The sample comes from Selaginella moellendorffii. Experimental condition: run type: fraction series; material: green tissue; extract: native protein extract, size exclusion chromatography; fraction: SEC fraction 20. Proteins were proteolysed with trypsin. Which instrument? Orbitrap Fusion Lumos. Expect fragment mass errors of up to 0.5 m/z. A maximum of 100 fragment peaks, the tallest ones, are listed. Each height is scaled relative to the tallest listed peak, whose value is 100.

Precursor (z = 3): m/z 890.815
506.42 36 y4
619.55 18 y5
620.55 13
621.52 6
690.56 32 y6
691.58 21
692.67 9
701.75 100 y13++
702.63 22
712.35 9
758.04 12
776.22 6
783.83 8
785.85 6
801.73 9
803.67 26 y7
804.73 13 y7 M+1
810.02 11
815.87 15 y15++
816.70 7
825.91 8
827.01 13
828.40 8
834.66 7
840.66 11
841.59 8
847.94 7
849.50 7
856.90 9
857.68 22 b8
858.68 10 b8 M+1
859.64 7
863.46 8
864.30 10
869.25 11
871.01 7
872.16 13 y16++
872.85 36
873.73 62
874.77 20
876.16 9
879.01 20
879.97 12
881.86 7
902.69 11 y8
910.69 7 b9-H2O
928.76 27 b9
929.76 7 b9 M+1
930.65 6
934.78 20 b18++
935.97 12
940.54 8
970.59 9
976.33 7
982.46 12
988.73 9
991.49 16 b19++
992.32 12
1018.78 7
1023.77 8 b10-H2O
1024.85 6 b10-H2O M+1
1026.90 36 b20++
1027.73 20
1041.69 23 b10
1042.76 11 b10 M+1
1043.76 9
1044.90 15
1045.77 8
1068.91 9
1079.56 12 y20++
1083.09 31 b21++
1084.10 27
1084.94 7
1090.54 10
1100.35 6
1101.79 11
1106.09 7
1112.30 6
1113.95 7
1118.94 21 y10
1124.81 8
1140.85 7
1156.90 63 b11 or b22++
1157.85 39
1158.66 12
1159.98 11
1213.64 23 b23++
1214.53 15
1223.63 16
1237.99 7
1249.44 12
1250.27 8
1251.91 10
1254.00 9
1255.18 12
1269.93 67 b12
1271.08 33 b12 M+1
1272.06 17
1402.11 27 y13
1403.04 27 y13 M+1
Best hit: LLESADDLALDIPDATDVLALFLAR
Confidence: near certain, 99%
Close rivals: nothing close
Modifications: none | Elemental formula: C120H196N28O40 | Matched intensity: 48% | Cleavages seen: 12 of 24 | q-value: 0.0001